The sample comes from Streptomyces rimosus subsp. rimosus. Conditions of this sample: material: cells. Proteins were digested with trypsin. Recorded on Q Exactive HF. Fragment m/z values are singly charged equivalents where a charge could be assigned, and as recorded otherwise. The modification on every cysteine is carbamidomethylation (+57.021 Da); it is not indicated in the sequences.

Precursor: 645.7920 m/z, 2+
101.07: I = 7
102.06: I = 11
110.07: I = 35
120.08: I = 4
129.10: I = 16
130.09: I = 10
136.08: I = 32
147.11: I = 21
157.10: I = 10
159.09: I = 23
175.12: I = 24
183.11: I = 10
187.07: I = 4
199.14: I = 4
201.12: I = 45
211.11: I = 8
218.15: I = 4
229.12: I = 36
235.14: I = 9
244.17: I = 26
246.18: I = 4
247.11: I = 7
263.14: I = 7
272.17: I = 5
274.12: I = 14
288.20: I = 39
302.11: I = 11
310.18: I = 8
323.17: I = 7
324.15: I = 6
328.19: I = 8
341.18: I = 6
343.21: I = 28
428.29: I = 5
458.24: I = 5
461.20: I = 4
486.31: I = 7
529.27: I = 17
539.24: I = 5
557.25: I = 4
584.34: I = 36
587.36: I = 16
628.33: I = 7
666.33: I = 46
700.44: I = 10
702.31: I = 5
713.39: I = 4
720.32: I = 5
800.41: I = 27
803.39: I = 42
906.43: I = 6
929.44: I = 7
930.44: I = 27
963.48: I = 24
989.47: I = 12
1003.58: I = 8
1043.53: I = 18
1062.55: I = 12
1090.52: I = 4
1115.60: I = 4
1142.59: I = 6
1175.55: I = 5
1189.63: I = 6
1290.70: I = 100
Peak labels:
- 175.12: y1 +R
- 272.17: y2 +P
- 343.21: y3 +A
- 458.24: y4 +D
- 529.27: y5 +A
- 666.33: y6 +H
- 803.39: y7 +H
- 989.47: y8 +W
- 1175.55: y9 +W
- 302.11: b2 +DW
- 274.12: a2
- 110.07: immonium H
- 159.09: immonium W
Candidate: DWWHHADAPR
Assignment confidence: secure, 99%
Next best: nothing close
Mods: none | Monoisotopic mass: 1289.5690 Da | Precursor error: +0.3 ppm | Residues the ladder does not order: none